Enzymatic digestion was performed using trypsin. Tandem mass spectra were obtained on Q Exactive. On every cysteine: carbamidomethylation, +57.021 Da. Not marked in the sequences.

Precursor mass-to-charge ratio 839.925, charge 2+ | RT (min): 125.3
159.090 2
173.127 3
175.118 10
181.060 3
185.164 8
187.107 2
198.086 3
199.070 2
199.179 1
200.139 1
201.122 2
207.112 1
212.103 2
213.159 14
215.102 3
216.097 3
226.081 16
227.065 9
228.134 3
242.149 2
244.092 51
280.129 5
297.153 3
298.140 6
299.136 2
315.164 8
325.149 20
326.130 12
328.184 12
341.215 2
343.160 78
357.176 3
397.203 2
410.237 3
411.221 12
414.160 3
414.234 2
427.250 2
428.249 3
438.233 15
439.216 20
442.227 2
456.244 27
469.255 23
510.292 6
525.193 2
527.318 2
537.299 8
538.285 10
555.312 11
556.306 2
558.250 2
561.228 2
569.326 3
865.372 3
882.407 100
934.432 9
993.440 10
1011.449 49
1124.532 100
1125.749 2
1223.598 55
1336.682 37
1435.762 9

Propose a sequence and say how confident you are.
1) QDVLVIEPNSDFFR: 99%

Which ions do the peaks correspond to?
882.41 = y7; 1124.53 = y9; 343.16 = b3; 1223.60 = y10; 244.09 = b2; 1011.45 = y8; 1336.68 = y11; 456.24 = b4; 469.26 = y3; 439.22 = b4-NH3; 325.15 = b3-H2O; 226.08 = b2-H2O; 438.23 = b4-H2O; 213.16 = int(VL); 328.18 = int(DVL); 326.13 = b3-NH3; 555.31 = b5; 538.29 = b5-NH3; 175.12 = y1; 993.44 = y8-H2O; 227.07 = b2-NH3; 1435.76 = y12; 537.30 = b5-H2O; 185.16 = int(VL-CO); 315.16 = a3; 216.10 = a2; 428.25 = a4; 414.16 = int(PNSD); 215.10 = int(DV); 427.25 = int(DVLV); 527.32 = a5; 561.23 = int(PNSDF); 187.11 = int(DV-CO); 212.10 = int(PN); 299.14 = int(PNS)

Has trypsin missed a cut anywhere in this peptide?
It has none.

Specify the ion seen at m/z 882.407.
The peak at m/z 882.407 belongs to y7, i.e. the last 7 residues (PNSDFFR), charge 1+.